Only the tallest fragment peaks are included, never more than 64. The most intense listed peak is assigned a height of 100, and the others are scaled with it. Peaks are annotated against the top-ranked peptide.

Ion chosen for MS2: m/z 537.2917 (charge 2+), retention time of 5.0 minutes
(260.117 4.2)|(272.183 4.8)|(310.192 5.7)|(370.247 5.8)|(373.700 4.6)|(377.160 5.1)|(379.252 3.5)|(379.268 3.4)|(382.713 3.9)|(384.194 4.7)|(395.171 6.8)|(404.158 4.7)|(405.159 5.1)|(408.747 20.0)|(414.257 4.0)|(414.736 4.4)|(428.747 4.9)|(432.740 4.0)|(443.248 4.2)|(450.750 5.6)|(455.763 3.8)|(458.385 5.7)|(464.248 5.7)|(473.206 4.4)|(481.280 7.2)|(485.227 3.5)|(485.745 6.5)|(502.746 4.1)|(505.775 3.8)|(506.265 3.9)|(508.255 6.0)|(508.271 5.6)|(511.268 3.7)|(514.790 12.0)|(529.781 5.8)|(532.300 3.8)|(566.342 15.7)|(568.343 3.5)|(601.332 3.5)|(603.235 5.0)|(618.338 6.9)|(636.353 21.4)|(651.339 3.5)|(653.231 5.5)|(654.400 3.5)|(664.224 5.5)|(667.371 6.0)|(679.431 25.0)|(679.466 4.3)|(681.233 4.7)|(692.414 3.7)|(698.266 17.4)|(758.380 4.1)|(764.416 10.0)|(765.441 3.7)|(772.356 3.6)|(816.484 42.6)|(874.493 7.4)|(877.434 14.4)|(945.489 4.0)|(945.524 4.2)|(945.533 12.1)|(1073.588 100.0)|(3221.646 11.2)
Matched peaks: y4 566.342 | y5 +I 679.431 | y6 +H 816.484 | y6++ 408.747 | y7 +E 945.524 | b3 +(+57.02)-AEH 395.171 | b4 +I 508.255 | b5 +K 636.353 | b6 +Q 764.416 | b6++ 382.713 | b7++ +Y 464.248 | b3-H2O 377.160 | b5-H2O 618.338 | b6-H2O++ 373.700 | parent 1073.588 | int(IKQ) 370.247 | int(HIK) 379.252
Shortlist:
- (+57.02)-AEHIKQYK: moderate, 65%
- AE(+57.02)HIKQYK: very low, 10%
Localization is not certain.

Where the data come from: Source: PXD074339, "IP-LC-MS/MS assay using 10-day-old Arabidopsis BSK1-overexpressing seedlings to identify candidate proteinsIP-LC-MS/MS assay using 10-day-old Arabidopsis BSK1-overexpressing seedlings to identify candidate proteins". The sample was prepared from Arabidopsis thaliana. The sample: material: seedlings; time: 10 days; extract: anti-GFP immunoprecipitation. For digestion, trypsin was used. Note that the data were acquired on timsTOF Pro with CID fragmentation.